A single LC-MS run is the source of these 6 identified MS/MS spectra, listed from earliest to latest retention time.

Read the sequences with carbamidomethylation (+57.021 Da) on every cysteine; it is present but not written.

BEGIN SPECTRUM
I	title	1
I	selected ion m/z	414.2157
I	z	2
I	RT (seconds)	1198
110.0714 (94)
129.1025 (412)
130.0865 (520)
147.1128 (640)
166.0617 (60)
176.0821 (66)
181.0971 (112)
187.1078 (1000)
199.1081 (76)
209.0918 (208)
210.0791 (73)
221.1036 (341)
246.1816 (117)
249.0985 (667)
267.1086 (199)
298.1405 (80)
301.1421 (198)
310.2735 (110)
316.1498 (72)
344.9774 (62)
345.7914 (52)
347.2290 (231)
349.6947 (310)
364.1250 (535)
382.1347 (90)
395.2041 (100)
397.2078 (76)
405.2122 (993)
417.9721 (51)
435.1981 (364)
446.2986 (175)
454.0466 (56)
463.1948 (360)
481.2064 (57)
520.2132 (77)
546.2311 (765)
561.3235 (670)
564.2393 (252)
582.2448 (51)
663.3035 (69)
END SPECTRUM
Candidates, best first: {"EHDVTVK": 0.99}
Source protein: Xaa-Arg dipeptidase (PM20D2, Q8IYS1); Protein's organism: Homo sapiens; Measured neutral mass: 826.417 Da
What each peak is: 110.0714 [H immonium] | 129.1025 [y1-H2O] | 130.0865 [y1-NH3] | 147.1128 [y1] | 246.1816 [y2] | 249.0985 [b2-H2O] | 267.1086 [b2] | 298.1405 [int DVT-H2O] | 316.1498 [int DVT] | 347.2290 [y3] | 349.6947 [y6++] | 364.1250 [b3-H2O] | 382.1347 [b3] | 405.2122 [prec-H2O++] | 446.2986 [y4] | 463.1948 [b4-H2O] | 481.2064 [b4] | 561.3235 [y5] | 564.2393 [b5-H2O] | 663.3035 [b6-H2O]

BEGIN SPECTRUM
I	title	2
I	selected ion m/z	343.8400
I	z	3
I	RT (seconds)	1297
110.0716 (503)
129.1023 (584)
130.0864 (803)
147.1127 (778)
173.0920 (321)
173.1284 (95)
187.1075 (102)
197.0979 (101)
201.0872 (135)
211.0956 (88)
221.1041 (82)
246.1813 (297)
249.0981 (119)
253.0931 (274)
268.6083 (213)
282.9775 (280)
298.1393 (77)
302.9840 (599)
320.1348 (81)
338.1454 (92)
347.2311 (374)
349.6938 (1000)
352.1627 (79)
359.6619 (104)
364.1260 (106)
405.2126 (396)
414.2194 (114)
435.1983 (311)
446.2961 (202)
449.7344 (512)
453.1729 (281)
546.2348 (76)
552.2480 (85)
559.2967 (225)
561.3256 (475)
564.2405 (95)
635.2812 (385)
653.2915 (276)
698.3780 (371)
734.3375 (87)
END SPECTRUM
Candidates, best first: {"MAEHDVTVK": 0.99}
Source protein: Xaa-Arg dipeptidase (PM20D2, Q8IYS1); Protein's organism: Homo sapiens; Measured neutral mass: 1028.498 Da
What each peak is: 110.0716 [H immonium] | 129.1023 [y1-H2O] | 130.0864 [y1-NH3] | 147.1127 [y1] | 173.0920 [int AE-CO] | 201.0872 [int AE] | 246.1813 [y2] | 253.0931 [int HD] | 320.1348 [int AEH-H2O] | 338.1454 [int AEH] | 347.2311 [y3] | 349.6938 [y6++] | 352.1627 [int HDV] | 405.2126 [y7-H2O++] | 414.2194 [y7++] | 446.2961 [y4] | 449.7344 [y8++] | 453.1729 [int AEHD] | 561.3256 [y5] | 698.3780 [y6]

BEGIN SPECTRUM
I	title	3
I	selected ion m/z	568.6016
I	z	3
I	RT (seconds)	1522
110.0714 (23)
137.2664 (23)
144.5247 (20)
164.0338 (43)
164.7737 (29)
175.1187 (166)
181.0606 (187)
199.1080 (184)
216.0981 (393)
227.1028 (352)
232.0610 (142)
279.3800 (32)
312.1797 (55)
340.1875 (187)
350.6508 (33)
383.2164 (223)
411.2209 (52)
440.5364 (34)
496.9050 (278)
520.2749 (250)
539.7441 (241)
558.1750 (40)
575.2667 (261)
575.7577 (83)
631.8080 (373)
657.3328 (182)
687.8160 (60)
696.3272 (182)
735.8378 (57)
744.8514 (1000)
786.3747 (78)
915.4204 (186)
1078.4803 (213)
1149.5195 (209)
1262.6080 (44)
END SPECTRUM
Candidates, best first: {"SQPELAYEEHHAHR": 0.99}
Source protein: Xaa-Arg dipeptidase (PM20D2, Q8IYS1); Protein's organism: Homo sapiens; Measured neutral mass: 1702.783 Da
What each peak is: 110.0714 [H immonium] | 175.1187 [y1] | 199.1080 [int PE-CO] | 216.0981 [b2] | 227.1028 [int PE] | 312.1797 [y2] | 340.1875 [int PEL] | 383.2164 [y3] | 411.2209 [int PELA] | 496.9050 [y12+++] | 520.2749 [y4] | 539.7441 [y8++] | 575.2667 [y9++] | 631.8080 [y10++] | 657.3328 [y5] | 687.8160 [b12-H2O++] | 696.3272 [y11++] | 735.8378 [y12-H2O++] | 744.8514 [y12++] | 786.3747 [y6] | 915.4204 [y7] | 1078.4803 [y8] | 1149.5195 [y9] | 1262.6080 [y10]

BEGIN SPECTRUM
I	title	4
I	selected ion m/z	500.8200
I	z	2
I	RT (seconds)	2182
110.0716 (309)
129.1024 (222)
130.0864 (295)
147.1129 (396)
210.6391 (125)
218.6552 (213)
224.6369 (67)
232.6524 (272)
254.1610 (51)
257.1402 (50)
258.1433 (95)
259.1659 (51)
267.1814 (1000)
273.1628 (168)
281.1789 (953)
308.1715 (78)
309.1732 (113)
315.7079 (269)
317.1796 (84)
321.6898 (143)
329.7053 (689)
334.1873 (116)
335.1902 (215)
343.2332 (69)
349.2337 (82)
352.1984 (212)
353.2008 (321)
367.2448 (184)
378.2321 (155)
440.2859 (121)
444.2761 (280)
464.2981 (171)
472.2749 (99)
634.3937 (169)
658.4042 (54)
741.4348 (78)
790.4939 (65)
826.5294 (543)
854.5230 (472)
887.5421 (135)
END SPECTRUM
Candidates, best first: {"LPRPPPPVK": 0.99}
Source protein: Xaa-Arg dipeptidase (PM20D2, Q8IYS1); Protein's organism: Homo sapiens; Measured neutral mass: 999.625 Da
What each peak is: 129.1024 [y1-H2O] | 130.0864 [y1-NH3] | 147.1129 [y1] | 232.6524 [b4++] | 254.1610 [int PR] | 281.1789 [b5++] | 329.7053 [b6++] | 343.2332 [y3] | 349.2337 [b3-H2O] | 367.2448 [b3] | 378.2321 [b7++] | 440.2859 [y4] | 444.2761 [y8++] | 464.2981 [b4] | 634.3937 [y6] | 658.4042 [b6] | 790.4939 [y7] | 826.5294 [a8] | 854.5230 [b8] | 887.5421 [y8]

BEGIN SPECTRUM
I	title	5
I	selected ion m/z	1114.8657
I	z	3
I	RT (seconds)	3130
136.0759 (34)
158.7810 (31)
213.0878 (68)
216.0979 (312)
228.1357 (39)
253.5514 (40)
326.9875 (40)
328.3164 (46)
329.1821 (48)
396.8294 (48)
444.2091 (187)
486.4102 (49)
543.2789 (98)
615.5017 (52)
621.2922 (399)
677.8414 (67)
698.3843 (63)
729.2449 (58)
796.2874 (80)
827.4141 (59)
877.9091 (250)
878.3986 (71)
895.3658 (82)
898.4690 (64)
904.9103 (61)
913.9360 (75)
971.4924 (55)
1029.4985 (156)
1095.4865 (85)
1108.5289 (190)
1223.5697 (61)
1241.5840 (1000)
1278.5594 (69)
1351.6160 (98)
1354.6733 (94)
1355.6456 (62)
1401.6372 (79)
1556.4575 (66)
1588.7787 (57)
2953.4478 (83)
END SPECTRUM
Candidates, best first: {"TNLDVVFMAHPSQENAAYLPDMAEHDVTVK": 0.90}
Source protein: Xaa-Arg dipeptidase (PM20D2, Q8IYS1); Protein's organism: Homo sapiens; Measured neutral mass: 3341.575 Da
What each peak is: 136.0759 [Y immonium] | 213.0878 [int PD] | 216.0979 [b2] | 228.1357 [int NL] | 329.1821 [b3] | 444.2091 [b4] | 543.2789 [b5] | 621.2922 [y11++] | 677.8414 [y12++] | 698.3843 [y6] | 827.4141 [y7] | 877.9091 [b16++] | 898.4690 [y8] | 904.9103 [b17-NH3++] | 1029.4985 [y9] | 1223.5697 [y11-H2O] | 1241.5840 [y11] | 1354.6733 [y12] | 1588.7787 [y14]

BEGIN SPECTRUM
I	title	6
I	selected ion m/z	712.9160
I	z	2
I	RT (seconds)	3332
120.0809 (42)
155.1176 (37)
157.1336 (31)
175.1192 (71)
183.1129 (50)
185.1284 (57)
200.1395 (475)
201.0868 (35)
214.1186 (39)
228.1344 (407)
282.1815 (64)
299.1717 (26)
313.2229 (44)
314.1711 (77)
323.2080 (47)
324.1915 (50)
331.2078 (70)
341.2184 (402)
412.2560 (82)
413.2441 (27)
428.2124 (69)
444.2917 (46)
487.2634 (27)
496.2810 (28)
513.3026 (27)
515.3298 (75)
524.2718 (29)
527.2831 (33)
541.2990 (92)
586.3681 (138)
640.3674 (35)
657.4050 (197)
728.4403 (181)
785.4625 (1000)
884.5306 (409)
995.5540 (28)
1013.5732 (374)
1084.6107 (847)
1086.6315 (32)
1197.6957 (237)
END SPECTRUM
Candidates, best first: {"NLIAEVGAAAALGVR": 0.99}
Source protein: Xaa-Arg dipeptidase (PM20D2, Q8IYS1); Protein's organism: Homo sapiens; Measured neutral mass: 1423.817 Da
What each peak is: 157.1336 [int IA-CO] | 175.1192 [y1] | 185.1284 [int IA] | 200.1395 [a2] | 201.0868 [int AE] | 214.1186 [int AAA] | 228.1344 [b2] | 299.1717 [int VGAA] | 313.2229 [a3] | 314.1711 [int IAE] | 323.2080 [b3-H2O] | 324.1915 [b3-NH3] | 331.2078 [y3] | 341.2184 [b3] | 412.2560 [b4] | 444.2917 [y4] | 513.3026 [a5] | 515.3298 [y5] | 524.2718 [b5-NH3] | 541.2990 [b5] | 586.3681 [y6] | 640.3674 [b6] | 657.4050 [y7] | 728.4403 [y8] | 785.4625 [y9] | 884.5306 [y10] | 1013.5732 [y11] | 1084.6107 [y12] | 1197.6957 [y13]

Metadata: The biological material was derived from Homo sapiens. Acquired with HCD fragmentation.